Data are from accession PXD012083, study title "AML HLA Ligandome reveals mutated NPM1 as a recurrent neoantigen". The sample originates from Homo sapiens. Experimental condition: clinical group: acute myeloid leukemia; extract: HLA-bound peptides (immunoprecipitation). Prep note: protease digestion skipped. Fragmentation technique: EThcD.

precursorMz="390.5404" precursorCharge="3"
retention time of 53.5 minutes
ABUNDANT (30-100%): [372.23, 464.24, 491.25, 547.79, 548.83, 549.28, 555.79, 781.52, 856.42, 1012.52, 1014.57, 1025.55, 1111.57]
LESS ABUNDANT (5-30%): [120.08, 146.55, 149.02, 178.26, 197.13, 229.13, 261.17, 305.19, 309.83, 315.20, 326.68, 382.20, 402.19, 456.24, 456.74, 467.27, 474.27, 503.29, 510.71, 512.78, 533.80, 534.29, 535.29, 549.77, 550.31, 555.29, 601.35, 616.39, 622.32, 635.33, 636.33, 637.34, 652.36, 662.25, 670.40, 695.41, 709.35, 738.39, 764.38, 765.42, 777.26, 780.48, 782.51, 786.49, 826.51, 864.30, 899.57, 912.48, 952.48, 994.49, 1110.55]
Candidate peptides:
  ELFQSSFRR | 99%
PTMs: none
Elemental formula: C52H80N16O15
Precursor mass error: +0.4 ppm
Backbone bonds with an ion: 8 of 8
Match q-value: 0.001
Taxon: Homo sapiens
Stretches of unproven order: none
Interpreted peaks:
1012.52 c8
856.42 c7
1025.55 z8+1
464.24 y7^2
326.68 y5^2
637.34 z5+1
315.20 z2
636.33 z5
709.35 c6
120.08 Imm-F
652.36 y5
535.29 c4
622.32 c5
309.83 y7^3
550.31 z4+1
512.78 z8^2
764.38 z6
382.20 y6-17^2
635.33 y5-17
456.24 z7^2